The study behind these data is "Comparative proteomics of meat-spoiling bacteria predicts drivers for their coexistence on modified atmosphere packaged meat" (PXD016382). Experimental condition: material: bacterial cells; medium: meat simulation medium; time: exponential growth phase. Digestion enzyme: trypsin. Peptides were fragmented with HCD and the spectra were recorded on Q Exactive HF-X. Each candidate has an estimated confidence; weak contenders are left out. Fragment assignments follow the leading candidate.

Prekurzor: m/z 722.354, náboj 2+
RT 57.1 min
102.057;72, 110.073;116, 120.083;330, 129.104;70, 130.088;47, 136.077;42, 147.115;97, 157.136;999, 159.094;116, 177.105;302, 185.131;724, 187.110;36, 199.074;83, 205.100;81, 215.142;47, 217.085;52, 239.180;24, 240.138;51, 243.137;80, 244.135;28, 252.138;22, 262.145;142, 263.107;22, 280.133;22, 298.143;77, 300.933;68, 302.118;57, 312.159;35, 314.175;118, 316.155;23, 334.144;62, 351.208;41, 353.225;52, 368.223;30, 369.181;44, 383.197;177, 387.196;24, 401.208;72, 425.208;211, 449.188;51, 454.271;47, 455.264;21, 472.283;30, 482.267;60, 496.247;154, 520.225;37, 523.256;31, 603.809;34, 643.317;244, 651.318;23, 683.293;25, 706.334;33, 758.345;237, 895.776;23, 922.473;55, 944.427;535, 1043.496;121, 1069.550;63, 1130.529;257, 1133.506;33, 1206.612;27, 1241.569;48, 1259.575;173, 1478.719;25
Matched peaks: 157.136 a2, 185.131 b2, 944.427 y7, 120.083 immonium F, 1130.529 y9, 643.317 y5, 758.345 y6, 425.208 y3, 383.197 b4-H2O, 1259.575 y10, 496.247 y4, 262.145 y2, 1043.496 y8, 314.175 b3, 159.094 immonium W, 147.115 y1, 199.074 int(ES-H2O), 243.137 int(LE), 298.143 int(ESV-H2O), 401.208 b4, 102.057 immonium E, 129.104 y1-H2O, 334.144 int(DFA), 482.267 b5-H2O, 302.118 int(WD), 217.085 int(ES), 449.188 int(WDF), 1241.569 y10-H2O, 130.088 y1-NH3, 215.142 int(LE-CO), 136.077 immonium Y, 520.225 int(WDFA), 187.110 int(SV), 244.135 y2-H2O, 316.155 int(ESV), 263.107 int(DF)
First choice: ALESVWDFAYDK (99%)
PTMs: none | Molecular formula: C68H94N14O21 | Intensity explained: 80% | Species: Carnobacterium maltaromaticum | Residues whose order the peaks leave open: A1-L2